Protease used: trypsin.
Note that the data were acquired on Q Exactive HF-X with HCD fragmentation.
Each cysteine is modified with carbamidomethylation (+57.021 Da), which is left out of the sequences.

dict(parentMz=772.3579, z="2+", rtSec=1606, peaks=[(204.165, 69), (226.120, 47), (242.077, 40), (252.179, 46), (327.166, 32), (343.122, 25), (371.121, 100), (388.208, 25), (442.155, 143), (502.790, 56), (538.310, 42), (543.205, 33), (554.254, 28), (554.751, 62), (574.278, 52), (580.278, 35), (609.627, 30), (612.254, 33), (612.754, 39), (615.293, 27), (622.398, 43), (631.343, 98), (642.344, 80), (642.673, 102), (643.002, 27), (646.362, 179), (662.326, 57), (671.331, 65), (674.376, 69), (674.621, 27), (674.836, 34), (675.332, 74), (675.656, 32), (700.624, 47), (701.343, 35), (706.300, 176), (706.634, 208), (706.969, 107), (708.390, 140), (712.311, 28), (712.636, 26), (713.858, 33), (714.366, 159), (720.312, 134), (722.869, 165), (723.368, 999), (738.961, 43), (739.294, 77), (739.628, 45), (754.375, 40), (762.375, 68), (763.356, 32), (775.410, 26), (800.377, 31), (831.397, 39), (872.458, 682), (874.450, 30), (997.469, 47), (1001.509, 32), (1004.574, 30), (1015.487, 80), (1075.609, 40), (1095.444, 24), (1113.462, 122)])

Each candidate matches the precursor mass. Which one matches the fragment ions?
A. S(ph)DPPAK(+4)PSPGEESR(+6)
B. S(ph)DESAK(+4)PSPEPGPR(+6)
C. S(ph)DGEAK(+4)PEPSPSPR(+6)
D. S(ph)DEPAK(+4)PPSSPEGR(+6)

Choose C, S(ph)DGEAK(+4)PEPSPSPR(+6).

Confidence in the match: 99%
Peak labels: 204.165 (int AK(+4)), 242.077 (b3-H3PO4), 371.121 (b4-H3PO4), 388.208 (y7++), 442.155 (b5-H3PO4), 502.790 (y9++), 538.310 (y10++), 574.278 (b6-H3PO4), 631.343 (y12++), 646.362 (y6), 671.331 (b7-H3PO4), 723.368 (p-H3PO4++), 763.356 (p-H2O++), 775.410 (y7), 800.377 (b8-H3PO4), 872.458 (y8), 1004.574 (y9), 1075.609 (y10)